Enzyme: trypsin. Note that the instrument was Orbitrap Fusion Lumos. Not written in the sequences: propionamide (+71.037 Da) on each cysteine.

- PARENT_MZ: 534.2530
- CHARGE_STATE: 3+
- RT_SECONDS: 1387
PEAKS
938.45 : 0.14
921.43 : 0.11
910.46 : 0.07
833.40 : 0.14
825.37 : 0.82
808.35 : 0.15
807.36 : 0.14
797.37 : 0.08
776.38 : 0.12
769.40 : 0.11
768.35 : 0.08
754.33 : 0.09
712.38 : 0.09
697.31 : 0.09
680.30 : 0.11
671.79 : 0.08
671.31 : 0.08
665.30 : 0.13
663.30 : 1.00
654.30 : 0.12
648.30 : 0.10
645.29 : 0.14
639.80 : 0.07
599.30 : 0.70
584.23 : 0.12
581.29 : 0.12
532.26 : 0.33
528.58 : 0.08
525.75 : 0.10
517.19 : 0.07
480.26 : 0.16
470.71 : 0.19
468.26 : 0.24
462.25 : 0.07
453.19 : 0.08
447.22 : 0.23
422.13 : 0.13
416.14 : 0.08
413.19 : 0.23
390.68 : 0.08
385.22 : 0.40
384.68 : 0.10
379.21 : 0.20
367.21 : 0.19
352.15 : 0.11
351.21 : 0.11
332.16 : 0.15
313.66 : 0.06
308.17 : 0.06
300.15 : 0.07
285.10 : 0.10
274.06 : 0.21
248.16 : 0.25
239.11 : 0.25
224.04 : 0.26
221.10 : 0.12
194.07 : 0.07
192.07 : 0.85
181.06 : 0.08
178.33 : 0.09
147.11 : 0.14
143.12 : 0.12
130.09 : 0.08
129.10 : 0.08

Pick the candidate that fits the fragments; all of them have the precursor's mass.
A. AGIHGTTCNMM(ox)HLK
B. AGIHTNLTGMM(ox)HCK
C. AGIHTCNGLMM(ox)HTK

Select C (AGIHTCNGLMM(ox)HTK). Matched ions (b and y): 3 for A, 4 for B and 17 for C.

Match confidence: 98%
Assignments: {"129.10": "y1-H2O", "130.09": "y1-NH3", "147.11": "y1", "221.10": "internal-HT-H2O", "239.11": "internal-HT", "248.16": "y2", "285.10": "internal-M(ox)H", "300.15": "y5-CH4SO^2", "308.17": "internal-GIH", "332.16": "y5^2", "351.21": "a4", "367.21": "y3-H2O", "379.21": "b4", "384.68": "b7^2", "385.22": "y3", "413.19": "b8^2", "416.14": "internal-MM(ox)H", "462.25": "b5-H2O", "468.26": "y4-CH4SO", "480.26": "b5", "517.19": "internal-MM(ox)HT", "528.58": "prec-NH3^3", "532.26": "y4", "599.30": "y5-CH4SO", "645.29": "y5-H2O", "648.30": "y11-CH4SO^2", "654.30": "b6", "663.30": "y5", "671.79": "y11-NH3^2", "680.30": "y11^2", "712.38": "y6-CH4SO", "768.35": "b7", "769.40": "y7-CH4SO", "776.38": "y6", "797.37": "a8", "807.36": "b8-H2O", "825.37": "b8", "833.40": "y7", "910.46": "a9", "921.43": "b9-NH3", "938.45": "b9"}